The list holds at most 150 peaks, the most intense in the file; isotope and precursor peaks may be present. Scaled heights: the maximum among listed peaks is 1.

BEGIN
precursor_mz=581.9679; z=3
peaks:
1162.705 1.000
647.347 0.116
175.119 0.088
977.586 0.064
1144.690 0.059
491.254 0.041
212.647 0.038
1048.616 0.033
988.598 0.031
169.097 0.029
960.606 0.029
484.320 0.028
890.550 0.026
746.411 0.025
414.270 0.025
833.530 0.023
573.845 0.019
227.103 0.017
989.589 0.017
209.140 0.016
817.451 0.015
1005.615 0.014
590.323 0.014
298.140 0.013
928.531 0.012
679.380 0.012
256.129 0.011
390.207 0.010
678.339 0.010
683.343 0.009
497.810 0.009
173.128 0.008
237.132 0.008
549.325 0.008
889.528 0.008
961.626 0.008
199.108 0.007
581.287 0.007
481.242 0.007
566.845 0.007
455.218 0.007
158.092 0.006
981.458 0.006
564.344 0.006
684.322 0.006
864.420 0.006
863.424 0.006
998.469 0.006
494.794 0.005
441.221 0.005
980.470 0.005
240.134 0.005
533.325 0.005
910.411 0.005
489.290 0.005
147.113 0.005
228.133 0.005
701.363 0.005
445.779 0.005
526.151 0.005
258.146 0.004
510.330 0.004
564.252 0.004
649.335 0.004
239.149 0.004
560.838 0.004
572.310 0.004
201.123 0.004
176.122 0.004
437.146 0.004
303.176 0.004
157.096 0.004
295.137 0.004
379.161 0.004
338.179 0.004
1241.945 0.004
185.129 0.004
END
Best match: QKEEVSPEAVGVTSQR, probability 90%
Modified residues: none
Chemical formula: C72H122N22O28
Precursor mass error: +1.1 ppm
Intensity explained: 18%
Backbone bonds with an ion: 8 of 15
Precursor neutral mass: 1742.882 Da
Fragment annotation: 175.12: y1; 303.18: y2; 390.21: y3; 491.25: y4; 590.32: y5; 647.35: y6; 746.41: y7; 817.45: y8; 998.47: b9; 158.09: y1-NH3; 572.31: y5-H2O; 239.15: b2-H2O; 240.13: b2-NH3; 683.34: b6-H2O; 684.32: b6-NH3; 910.41: b8-NH3; 455.22: b8-H2O++; 980.47: b9-H2O; 981.46: b9-NH3; 176.12: y1 M+1

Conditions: The sample was prepared from Homo sapiens. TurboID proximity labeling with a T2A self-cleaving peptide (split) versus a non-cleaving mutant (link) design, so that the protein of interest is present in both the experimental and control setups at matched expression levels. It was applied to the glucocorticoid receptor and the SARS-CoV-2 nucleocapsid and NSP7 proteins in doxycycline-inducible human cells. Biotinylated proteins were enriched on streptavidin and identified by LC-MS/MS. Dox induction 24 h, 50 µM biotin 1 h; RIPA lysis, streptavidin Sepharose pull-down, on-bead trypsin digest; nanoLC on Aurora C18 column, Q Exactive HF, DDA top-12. Recorded for this sample: material: cells; extract: streptavidin pull-down of biotinylated proteins. The sample was digested using trypsin. Spectrometer: Q Exactive HF. Fragment m/z values are singly charged equivalents where a charge could be assigned, and as recorded otherwise.